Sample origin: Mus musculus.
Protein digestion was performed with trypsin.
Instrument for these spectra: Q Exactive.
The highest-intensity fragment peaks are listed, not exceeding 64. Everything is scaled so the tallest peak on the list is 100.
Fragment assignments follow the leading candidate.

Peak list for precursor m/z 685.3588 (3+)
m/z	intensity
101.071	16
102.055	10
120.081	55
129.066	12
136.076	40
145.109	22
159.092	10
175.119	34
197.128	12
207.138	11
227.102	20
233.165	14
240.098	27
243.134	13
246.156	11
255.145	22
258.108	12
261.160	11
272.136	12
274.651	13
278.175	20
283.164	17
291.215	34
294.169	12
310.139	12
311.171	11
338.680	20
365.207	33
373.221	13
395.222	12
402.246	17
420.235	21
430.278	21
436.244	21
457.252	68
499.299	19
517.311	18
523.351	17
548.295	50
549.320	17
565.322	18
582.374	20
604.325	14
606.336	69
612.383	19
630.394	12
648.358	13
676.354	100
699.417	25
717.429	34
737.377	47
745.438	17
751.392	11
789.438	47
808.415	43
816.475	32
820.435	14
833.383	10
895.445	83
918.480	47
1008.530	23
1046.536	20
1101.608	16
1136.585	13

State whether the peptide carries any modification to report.
Yes. Modification entry: an iTRAQ 4-plex tag on the N-terminus.

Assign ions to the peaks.
  175.119 y1
  402.246 y3
  549.320 y4
  606.336 y5
  737.377 y6
  808.415 y7
  895.445 y8
  1008.530 y9
  1136.585 y10
  420.235 b2
  548.295 b3
  676.354 b4
  789.438 b5
  918.480 b6
  1046.536 b7
  272.136 y2-NH3
  648.358 a4
  233.165 int FL-CO
  240.098 int EQ-H2O
  243.134 int LE
  258.108 int EQ
  261.160 int FL
  101.071 Q immonium
  102.055 E immonium
  120.081 F immonium
  145.109 intact tag

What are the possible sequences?
[+144.1021]-FQQQLEQLSAMGFLNR (0.99)

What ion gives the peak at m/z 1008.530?
The signal at m/z 1008.530 is annotated y9: the last 9 residues (LSAMGFLNR), charge 1+.

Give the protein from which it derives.
Ubiquilin-1 (Ubqln1, Q8R317), residues 540 to 555.

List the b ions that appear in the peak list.
b2, b3, b4, b5, b6 and b7.

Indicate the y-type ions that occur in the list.
y1, y3, y4, y5, y6, y7, y8, y9 and y10.